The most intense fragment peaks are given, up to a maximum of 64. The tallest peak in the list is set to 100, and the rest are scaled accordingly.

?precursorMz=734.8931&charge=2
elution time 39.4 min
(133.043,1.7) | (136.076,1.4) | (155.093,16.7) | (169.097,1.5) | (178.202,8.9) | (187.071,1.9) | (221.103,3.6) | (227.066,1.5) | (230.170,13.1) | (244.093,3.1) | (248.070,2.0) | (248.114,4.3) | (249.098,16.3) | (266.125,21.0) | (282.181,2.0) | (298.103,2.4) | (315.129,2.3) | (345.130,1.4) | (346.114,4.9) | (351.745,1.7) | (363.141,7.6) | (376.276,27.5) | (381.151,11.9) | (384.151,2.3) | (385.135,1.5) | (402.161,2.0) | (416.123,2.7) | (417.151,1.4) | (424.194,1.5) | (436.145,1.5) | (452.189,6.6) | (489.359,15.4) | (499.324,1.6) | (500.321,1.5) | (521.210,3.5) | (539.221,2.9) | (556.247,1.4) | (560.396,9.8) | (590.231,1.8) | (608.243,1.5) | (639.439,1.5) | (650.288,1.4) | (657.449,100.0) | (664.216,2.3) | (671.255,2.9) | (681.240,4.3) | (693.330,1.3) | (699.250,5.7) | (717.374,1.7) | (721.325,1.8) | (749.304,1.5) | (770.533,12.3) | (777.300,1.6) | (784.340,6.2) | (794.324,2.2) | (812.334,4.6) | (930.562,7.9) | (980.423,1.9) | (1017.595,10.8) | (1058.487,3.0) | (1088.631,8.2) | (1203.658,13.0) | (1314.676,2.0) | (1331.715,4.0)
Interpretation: HQDASC(+57.02)LPALK(+229.16)
How sure: very high, 99%
Modified residues: carbamidomethylation on C6 and a TMT 6/10/11-plex tag on K11; Elemental formula: C60[13C]4H106N17[15N]O19S; Mass error: +0.7 ppm; Intensity explained: 82%; Backbone bonds with an ion: 10 of 10; From protein: Presequence protease, mitochondrial (Pitrm1, Q8K411); Protein positions: 551-561; Taxon: Mus musculus; Residues the ladder does not order: none
Fragment ions: 133.043 -> imm(C(cam)) | 169.097 -> int PA | 187.071 -> int DA | 230.170 -> tag ion | 244.093 -> int QD | 248.070 -> int SC(+57.02) | 248.114 -> b2-18 | 249.098 -> b2-17 | 266.125 -> b2 | 282.181 -> int LPA | 315.129 -> int QDA | 363.141 -> b3-18 | 376.276 -> y1 | 381.151 -> b3 | 402.161 -> int QDAS | 424.194 -> a4 | 452.189 -> b4 | 489.359 -> y2 | 521.210 -> b5-18 | 539.221 -> b5 | 560.396 -> y3 | 639.439 -> y4-18 | 657.449 -> y4 | 671.255 -> a6 | 681.240 -> b6-18 | 699.250 -> b6 | 770.533 -> y5 | 784.340 -> a7 | 794.324 -> b7-18 | 812.334 -> b7 | 930.562 -> y6 | 980.423 -> b9 | 1017.595 -> y7 | 1088.631 -> y8 | 1203.658 -> y9 | 1331.715 -> y10

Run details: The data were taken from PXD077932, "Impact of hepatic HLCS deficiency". In terms of species, the sample is from Mus musculus. The sample: run type: fraction series; material: liver; genotype: Hlcs floxed; time: 24 h fasted; tmt mix: eGFP-injected control and iCre-injected Hlcs liver knockout; fraction: 17. The proteins underwent trypsin digestion. Setup: Orbitrap Fusion Lumos, HCD.